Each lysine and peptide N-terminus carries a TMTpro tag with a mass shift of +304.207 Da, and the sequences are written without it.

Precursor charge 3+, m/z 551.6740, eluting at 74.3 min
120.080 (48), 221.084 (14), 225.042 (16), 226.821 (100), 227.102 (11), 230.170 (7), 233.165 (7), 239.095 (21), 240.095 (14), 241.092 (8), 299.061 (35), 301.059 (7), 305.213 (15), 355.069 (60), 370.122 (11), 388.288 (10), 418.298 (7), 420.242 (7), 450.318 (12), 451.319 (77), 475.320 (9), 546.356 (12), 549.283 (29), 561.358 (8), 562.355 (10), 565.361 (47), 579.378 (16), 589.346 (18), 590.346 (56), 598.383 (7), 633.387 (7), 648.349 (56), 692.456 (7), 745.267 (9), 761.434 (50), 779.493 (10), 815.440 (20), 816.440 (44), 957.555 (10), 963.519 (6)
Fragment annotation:
| m/z | ion |
|---|---|
| 451.319 | y1+ |
| 565.361 | y2+ |
| 779.493 | y4+ |
| 420.242 | b1+ |
| 549.283 | b2+ |
| 648.349 | b3+ |
| 761.434 | b4+ |
| 957.555 | b6-H2O+ |
| 305.213 | whole tag |
Possible sequences:
  DEVILTLNK | high
Calculated mass: 1652.0006 Da
Precursor error: -0.2 ppm
Intensity explained: 33%
Cleavages seen: 7 of 8
Measured neutral mass: 1652.000 Da
Residues the ladder does not order: T6-L7

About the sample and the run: Digestion protease: trypsin. Source instrument: Orbitrap Fusion Lumos.